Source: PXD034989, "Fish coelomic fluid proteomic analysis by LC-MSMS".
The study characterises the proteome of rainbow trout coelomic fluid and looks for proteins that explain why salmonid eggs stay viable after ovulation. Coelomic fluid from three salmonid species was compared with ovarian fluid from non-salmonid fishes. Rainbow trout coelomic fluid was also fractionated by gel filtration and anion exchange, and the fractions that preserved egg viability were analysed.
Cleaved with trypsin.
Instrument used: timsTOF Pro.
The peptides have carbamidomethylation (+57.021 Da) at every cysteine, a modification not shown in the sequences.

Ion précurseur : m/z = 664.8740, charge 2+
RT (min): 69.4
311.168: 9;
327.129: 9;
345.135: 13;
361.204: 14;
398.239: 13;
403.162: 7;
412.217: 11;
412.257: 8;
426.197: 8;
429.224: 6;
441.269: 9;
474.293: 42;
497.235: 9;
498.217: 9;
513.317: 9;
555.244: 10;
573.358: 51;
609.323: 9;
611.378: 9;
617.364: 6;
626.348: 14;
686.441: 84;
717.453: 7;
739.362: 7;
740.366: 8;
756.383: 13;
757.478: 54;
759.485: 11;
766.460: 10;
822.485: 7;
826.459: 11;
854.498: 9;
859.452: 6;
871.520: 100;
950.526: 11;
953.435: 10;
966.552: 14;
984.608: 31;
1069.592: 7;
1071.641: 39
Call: GAESLNALVLDVK
ID confidence: 0.99
Close rivals: -
Formula: C58H101N15O20 | Backbone bonds with an ion: 8 of 12 | Observed mass: 1327.733 Da | Residues the ladder does not order: G1-E3, D11-K13
What each peak is:
871.520: y8
686.441: y6
757.478: y7
573.358: y5
474.293: y4
1071.641: y10
984.608: y9
361.204: y3
345.135: b4
398.239: internal NALV
756.383: b8
950.526: b10-18
555.244: b6-17
854.498: y8-17
327.129: b4-18
441.269: internal LVLD
412.257: internal LNAL
739.362: b8-17